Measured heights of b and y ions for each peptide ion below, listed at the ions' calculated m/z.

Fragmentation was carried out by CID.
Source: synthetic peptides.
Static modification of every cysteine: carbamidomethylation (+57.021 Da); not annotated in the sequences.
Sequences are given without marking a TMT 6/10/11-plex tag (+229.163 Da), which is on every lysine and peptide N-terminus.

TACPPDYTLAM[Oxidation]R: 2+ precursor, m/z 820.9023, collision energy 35
331.218 11 b1+
393.191 1 y3+
402.255 16 b2+
491.737 2 y8++
506.276 2 y4+
540.263 2 y9++
562.286 67 b3+
607.323 2 y5+
659.338 4 b4+
756.391 3 b5+
770.387 71 y6+
871.418 100 b6+
885.413 2 y7+
982.466 5 y8+
1034.481 5 b7+
1079.519 49 y9+
1135.529 6 b8+
1239.550 12 y10+
1248.613 8 b9+
1310.587 10 y11+
1319.650 7 b10+
1466.686 6 b11+

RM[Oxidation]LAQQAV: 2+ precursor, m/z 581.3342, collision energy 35
189.123 2 y2+
317.182 3 y3+
359.218 2 b4++
386.271 5 b1+
423.247 10 b5++
445.241 2 y4+
487.276 69 b6++
516.278 17 y5+
522.795 100 b7++
533.307 7 b2+
629.362 7 y6+
646.391 5 b3+
717.428 9 b4+
776.397 1 y7+
845.486 9 b5+
973.545 5 b6+

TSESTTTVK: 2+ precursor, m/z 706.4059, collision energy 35
331.218 27 b1+
339.223 2 y4++
376.276 74 y1+
418.250 23 b2+
433.263 2 y6++
475.344 41 y2+
497.785 1 y7++
547.292 76 b3+
576.392 50 y3+
634.325 28 b4+
677.440 38 y4+
735.372 25 b5+
778.487 22 y5+
836.420 24 b6+
865.519 100 y6+
937.468 39 b7+
994.562 25 y7+
1036.536 41 b8+
1081.594 39 y8+

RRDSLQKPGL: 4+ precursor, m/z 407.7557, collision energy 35
219.805 1 b3+++
271.690 1 b2++
286.176 18 y3+
329.203 7 b3++
442.792 8 y6++
448.282 100 b7+++
493.291 2 b6++
499.640 18 b9+++

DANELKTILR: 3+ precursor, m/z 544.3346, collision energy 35
175.119 13 y1+
288.203 2 y2+
345.197 15 b1+
401.287 3 y3+
416.234 4 b2+
430.300 3 y5++
486.842 35 y6++
502.335 7 y4+
530.277 19 b3+
551.363 7 y7++
565.335 35 b6++
608.385 8 y8++
615.858 61 b7++
643.903 66 y9++
659.320 39 b4+
672.400 78 b8++
728.942 100 b9++
772.404 3 b5+
859.593 2 y5+

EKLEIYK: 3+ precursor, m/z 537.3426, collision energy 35
359.213 24 b1+
376.276 16 y1+
415.281 22 b3++
479.802 100 b4++
539.339 8 y2+
617.876 12 b6++
626.407 34 y6++
652.423 35 y3+
781.466 11 y4+
829.555 1 b3+
894.550 6 y5+
958.597 4 b4+
1071.681 3 b5+
1234.745 1 b6+

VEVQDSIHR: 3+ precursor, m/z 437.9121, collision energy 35
156.593 25 y2++
175.119 18 y1+
213.135 6 y3++
256.651 33 y4++
312.178 49 y2+
314.164 22 y5++
329.239 9 b1+
378.193 14 y6++
425.262 68 y3+
427.728 17 y7++
458.281 92 b2+
492.249 5 y8++
512.294 46 y4+
557.350 100 b3+
569.309 22 b8++
627.321 98 y5+
685.408 14 b4+
755.379 6 y6+
800.435 13 b5+
887.467 6 b6+
983.490 2 y8+
1000.551 3 b7+

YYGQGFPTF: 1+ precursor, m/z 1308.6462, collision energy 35
393.234 3 b1+
556.297 8 b2+
613.318 6 b3+
741.377 19 b4+
798.398 36 b5+
916.420 3 y8+
945.467 100 b6+
1042.520 3 b7+
1143.567 15 b8+

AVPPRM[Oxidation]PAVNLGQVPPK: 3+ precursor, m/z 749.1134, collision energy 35
285.694 14 y3++
301.207 9 b1+
335.228 1 y4++
375.745 3 b5++
376.276 39 y1+
399.258 1 y5++
400.276 18 b2+
449.263 1 b6++
473.328 15 y2+
484.311 1 y7++
541.332 1 y8++
570.381 92 y3+
582.842 3 b9++
639.863 4 b10++
669.450 14 y4+
674.911 2 y11++
696.405 13 b11++
724.916 6 b12++
788.945 28 b13++
797.508 4 y5+
826.479 1 y13++
838.479 100 b14++
854.530 9 y6+
875.006 1 y14++
887.006 1 b15++
923.532 26 y15++
967.614 3 y7+
973.066 3 y16++
1081.657 2 y8+
1164.676 1 b9+
1278.719 1 b10+
1675.952 2 b14+

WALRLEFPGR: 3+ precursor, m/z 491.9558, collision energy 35
175.119 21 y1+
232.140 4 y2+
329.193 40 y3+
359.698 2 y6++
378.740 88 b4++
416.250 15 b1+
435.282 15 b5++
437.748 4 y7++
476.262 94 y4+
487.287 19 b2+
499.803 94 b6++
529.809 27 y9++
573.337 58 b7++
600.371 27 b3+
605.304 35 y5+
621.863 19 b8++
650.374 100 b9++
718.388 48 y6+
1145.667 2 b7+

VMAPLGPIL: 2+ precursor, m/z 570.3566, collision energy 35
342.239 32 y3+
399.260 52 y4+
460.279 4 b2+
531.316 40 b3+
609.397 36 y6+
741.453 72 b5+
798.474 100 b6+
1008.611 8 b8+

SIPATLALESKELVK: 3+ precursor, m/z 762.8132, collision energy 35
317.202 27 b1+
359.239 2 y4++
376.276 60 y1+
430.286 45 b2+
475.344 22 y2+
537.868 8 y5++
581.384 52 y6++
588.428 22 y3+
598.376 7 b4+
645.905 13 y7++
699.424 17 b5+
702.447 22 y8++
717.471 22 y4+
737.966 18 y9++
785.484 17 b11++
794.508 10 y10++
812.508 8 b6+
845.032 8 y11++
850.006 20 b12++
880.550 8 y12++
883.545 15 b7+
906.548 37 b13++
929.077 100 y13++
956.082 48 b14++
985.619 27 y14++
996.629 7 b8+
1074.729 5 y5+
1125.672 12 b9+
1161.761 8 y6+
1212.704 2 b10+
1290.803 5 y7+
1403.887 3 y8+
1474.925 2 y9+
1699.004 2 b12+